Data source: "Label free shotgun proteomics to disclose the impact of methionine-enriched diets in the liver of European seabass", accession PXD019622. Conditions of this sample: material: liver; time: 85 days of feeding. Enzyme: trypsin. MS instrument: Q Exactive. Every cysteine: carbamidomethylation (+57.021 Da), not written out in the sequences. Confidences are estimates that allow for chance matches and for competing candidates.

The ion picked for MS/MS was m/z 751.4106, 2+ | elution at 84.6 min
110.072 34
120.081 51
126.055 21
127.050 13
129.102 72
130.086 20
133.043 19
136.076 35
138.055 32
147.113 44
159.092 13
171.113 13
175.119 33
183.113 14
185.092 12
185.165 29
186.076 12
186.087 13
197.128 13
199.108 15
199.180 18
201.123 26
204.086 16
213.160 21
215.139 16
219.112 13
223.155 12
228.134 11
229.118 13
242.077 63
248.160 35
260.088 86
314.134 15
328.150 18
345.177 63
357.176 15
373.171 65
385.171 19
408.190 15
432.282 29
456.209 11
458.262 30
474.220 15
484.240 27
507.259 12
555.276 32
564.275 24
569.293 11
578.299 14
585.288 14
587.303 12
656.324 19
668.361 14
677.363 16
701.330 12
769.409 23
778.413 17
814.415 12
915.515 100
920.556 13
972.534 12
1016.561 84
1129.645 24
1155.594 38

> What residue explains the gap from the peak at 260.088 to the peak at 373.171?
Taking the difference yields 113.083, in agreement with leucine or isoleucine (L/I), residue mass 113.084.

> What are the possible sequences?
GSDLITPTDAVAITK
Confidence in the match: 0.99
Next best: none found

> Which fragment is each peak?
  915.515 y9
  260.088 b3
  1016.561 y10
  129.102 y1-H2O
  373.171 b4
  242.077 b3-H2O
  345.177 a4
  147.113 y1
  248.160 y2
  555.276 internal PTDAVA
  458.262 y9++
  432.282 y4
  484.240 internal PTDAV
  1129.645 y11
  130.086 y1-NH3
  385.171 internal PTDA
  357.176 internal DAVA
  314.134 internal PTD
  127.050 b2-H2O
  587.303 b6
  569.293 b6-H2O

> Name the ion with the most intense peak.
The peak at m/z 915.515 comes from y9, that is, the last 9 residues (PTDAVAITK), charge 1+.